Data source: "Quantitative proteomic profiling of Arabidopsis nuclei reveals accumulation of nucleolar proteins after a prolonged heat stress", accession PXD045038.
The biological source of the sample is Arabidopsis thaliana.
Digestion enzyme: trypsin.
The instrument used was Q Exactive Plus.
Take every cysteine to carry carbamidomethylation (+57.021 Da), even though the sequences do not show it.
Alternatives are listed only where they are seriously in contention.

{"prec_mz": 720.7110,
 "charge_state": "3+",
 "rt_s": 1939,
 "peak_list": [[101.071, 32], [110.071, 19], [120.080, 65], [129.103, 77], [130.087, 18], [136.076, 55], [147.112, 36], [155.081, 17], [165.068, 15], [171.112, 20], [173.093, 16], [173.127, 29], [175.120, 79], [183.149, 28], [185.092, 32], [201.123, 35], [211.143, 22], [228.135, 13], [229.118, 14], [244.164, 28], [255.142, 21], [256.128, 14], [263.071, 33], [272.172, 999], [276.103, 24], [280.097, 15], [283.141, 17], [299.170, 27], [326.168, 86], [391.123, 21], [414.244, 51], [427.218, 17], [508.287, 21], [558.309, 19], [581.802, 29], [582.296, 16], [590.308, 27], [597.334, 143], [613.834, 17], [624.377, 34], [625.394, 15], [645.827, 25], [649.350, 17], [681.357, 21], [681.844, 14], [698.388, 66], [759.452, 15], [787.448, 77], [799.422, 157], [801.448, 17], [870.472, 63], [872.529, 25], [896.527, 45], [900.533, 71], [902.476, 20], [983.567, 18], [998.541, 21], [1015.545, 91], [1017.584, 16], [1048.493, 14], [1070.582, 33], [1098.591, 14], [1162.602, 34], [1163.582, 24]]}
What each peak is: 101.07 is immonium Q; 136.08 is immonium Y; 155.08 is internal AT-18; 173.09 is internal AT; 173.13 is a2; 175.12 is y1; 183.15 is internal PL-28; 201.12 is b2; 211.14 is internal PL; 229.12 is internal LD; 255.14 is y2-17; 263.07 is internal DM[Oxidation]; 272.17 is y2; 276.10 is internal M[Oxidation]Q; 299.17 is y5^2+; 414.24 is b4; 427.22 is y8-17^2+; 508.29 is b9^2+; 581.80 is b10^2+; 597.33 is y5; 624.38 is b6; 645.83 is b11^2+; 681.36 is b12^2+; 698.39 is y6; 759.45 is a7; 787.45 is b7; 799.42 is y7; 870.47 is y8; 900.53 is b8; 998.54 is y9; 1015.55 is b9; 1098.59 is b10-64; 1162.60 is b10
Top candidate: ISGRPLYLDM[Oxidation]QATTPIDPR
Chance of being right: 99%
PTMs: oxidation on M10 | Formula: C94H154N26O30S | Share of listed intensity explained: 75% | Bonds covered: 13 of 18 | Protein: Cysteine desulfurase, mitochondrial (NIFS1, O49543) | Protein's organism: Arabidopsis thaliana | Order not fixed by the main ion series: I1-S2, G3-R4, P5-L6, P15-D17